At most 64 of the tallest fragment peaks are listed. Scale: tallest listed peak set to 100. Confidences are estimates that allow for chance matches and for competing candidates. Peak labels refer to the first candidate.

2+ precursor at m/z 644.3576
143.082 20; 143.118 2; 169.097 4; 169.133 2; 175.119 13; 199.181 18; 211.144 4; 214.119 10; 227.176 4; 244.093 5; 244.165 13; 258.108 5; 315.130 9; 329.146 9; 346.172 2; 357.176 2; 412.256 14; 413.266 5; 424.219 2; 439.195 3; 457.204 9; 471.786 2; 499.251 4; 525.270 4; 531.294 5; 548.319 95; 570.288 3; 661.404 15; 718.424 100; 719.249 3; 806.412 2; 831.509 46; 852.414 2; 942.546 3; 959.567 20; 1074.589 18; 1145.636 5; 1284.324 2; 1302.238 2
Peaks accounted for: 175.119: y1, 548.319: y4, 661.404: y5, 718.424: y6, 831.509: y7, 959.567: y8, 1074.589: y9, 1145.636: y10, 143.082: b2, 214.119: b3, 329.146: b4, 457.204: b5, 570.288: b6, 531.294: y4-NH3, 942.546: y8-NH3, 439.195: b5-H2O, 211.144: int. IP, 244.093: int. N(+0.98)Q, 258.108: int. AAN(+0.98), 315.130: int. AN(+0.98)Q, 357.176: int. N(+0.98)QL, 412.256: int. QLGI
Leading candidate: AAAN(+0.98)QLGIPLYR [very high, 99%]
Calculated mass: 1286.6983 Da | Precursor mass error: +1.8 ppm | Matched intensity: 85% | Cleavages seen: 8 of 11 | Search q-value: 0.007 | Precursor neutral mass: 1286.701 Da

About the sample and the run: Digestion protease: trypsin. The mass spectrometer used for acquisition was Q Exactive.